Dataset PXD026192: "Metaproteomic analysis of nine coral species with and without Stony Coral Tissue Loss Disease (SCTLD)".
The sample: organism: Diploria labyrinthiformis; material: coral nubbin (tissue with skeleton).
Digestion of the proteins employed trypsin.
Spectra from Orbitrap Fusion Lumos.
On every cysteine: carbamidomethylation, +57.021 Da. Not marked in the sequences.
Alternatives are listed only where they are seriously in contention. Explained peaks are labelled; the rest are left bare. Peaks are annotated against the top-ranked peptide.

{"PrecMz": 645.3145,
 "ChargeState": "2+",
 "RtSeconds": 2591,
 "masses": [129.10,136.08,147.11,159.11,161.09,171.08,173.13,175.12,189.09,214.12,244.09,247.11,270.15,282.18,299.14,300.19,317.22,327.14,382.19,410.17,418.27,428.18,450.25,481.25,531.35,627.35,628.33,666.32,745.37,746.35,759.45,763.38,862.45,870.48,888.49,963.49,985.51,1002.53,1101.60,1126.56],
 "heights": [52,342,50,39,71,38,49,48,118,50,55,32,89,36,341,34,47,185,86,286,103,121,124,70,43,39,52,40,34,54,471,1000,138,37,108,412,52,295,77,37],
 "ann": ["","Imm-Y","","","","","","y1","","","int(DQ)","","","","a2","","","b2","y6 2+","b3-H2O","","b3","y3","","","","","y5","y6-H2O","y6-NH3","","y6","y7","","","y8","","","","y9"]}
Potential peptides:
1. YYTVPTDQFR	very strong, 99%
Molecular formula: C60H84N14O18
Cleavages seen: 7 of 9
Precursor neutral mass: 1288.614 Da
Residues whose order the peaks leave open: T6-D7, Q8-F9